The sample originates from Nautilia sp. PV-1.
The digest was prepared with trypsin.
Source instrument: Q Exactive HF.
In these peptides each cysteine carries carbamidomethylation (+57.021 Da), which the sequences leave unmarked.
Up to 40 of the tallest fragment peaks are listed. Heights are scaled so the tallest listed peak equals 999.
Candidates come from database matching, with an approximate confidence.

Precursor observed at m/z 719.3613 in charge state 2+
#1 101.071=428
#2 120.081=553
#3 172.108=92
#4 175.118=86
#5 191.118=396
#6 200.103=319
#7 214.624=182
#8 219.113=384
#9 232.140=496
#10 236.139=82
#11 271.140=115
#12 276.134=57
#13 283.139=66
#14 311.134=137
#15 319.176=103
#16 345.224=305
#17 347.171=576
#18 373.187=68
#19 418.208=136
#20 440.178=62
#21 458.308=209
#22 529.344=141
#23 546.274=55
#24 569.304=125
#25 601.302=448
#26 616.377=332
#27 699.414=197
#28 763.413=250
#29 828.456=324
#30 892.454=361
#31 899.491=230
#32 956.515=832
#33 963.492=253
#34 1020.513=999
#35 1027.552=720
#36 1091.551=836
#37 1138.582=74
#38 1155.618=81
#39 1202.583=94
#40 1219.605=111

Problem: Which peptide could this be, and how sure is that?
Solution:
- FAQAGAEM[+15.9949]SALLGR - 0.99

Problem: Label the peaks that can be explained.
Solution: imm Q 101.071, imm F 120.081, int(AQ-CO) 172.108, y1 175.118, a2 191.118, int(AQ) 200.103, b2 219.113, y2 232.140, int(AQA) 271.140, a3 319.176, y3 345.224, b3 347.171, b4 418.208, y4 458.308, y5 529.344, y12-H2O(2+) 601.302, y6 616.377, y7-CH4SO 699.414, y7 763.413, y8-CH4SO 828.456, y8 892.454, y9-CH4SO 899.491, y10-CH4SO 956.515, y9 963.492, y10 1020.513, y11-CH4SO 1027.552, y11 1091.551, y12-CH4SO 1155.618, y12-NH3 1202.583, y12 1219.605

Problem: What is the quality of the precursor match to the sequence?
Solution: Against the calculated m/z of 719.3614, the error is -0.1 ppm.

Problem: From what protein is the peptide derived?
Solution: ATP synthase subunit beta (atpD, B9L7Y7, Nautilia profundicola), residues 252 to 265.

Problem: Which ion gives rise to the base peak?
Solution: m/z: 1020.513 | Ion: y10 | Description: the last 10 residues (GAEMSALLGR), charge 1+

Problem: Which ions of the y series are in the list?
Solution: y1, y2, y3, y4, y5, y6, y7, y8, y9, y10, y11 and y12.